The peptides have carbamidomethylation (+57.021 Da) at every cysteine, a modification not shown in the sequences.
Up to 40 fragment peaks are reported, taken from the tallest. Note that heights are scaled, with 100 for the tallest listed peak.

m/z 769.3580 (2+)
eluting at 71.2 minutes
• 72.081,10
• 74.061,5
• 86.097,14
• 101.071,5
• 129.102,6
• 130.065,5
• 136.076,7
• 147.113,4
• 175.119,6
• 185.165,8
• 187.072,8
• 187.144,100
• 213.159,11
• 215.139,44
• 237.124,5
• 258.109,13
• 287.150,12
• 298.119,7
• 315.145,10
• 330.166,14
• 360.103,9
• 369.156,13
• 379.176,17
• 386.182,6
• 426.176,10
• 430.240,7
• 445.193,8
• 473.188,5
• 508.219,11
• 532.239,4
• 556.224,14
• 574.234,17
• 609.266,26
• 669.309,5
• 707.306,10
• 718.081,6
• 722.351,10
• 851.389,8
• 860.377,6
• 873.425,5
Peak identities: {"y1 +R": 175.12, "y3 +GM[Oxidation]": 379.18, "y4 +E": 508.22, "y5 +T": 609.27, "y6 +I": 722.35, "y7 +E": 851.39, "b2 +TI": 215.14, "b3 +D": 330.17, "b4 +D": 445.19, "b5 +E": 574.23, "b5-H2O": 556.22, "b6-H2O": 669.31, "a1": 74.06, "a2": 187.14, "internal-EG": 187.07, "internal-DDE": 360.10, "internal-IDDE": 473.19, "imm(L/I)": 86.10}
Top hit: TIDDEIEITEGM[Oxidation]R
Confidence in the match: 0.99
Could also be: none found
Modified residues: oxidation on M12 | Formula: C62H104N16O27S | Mass error: +2.4 ppm | Share of listed intensity explained: 65% | Bond coverage: 10 of 12 | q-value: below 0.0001 | Protein match: Hsp60-like protein (CNAG_03891, J9VJ21) | Residues: 208-220 | Organism: Cryptococcus neoformans | Neutral mass: 1536.701 Da | Order not fixed by the main ion series: T1-I2, G11-M12

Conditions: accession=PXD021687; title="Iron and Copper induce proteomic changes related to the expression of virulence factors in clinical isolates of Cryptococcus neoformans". Species: Cryptococcus neoformans VNI. Sample details: strain: clinical isolate 2807 (VNI); material: cytoplasmic protein extract of yeast cells; medium: minimal medium. enzyme=trypsin. Measurements were performed with Q Exactive HF as the instrument.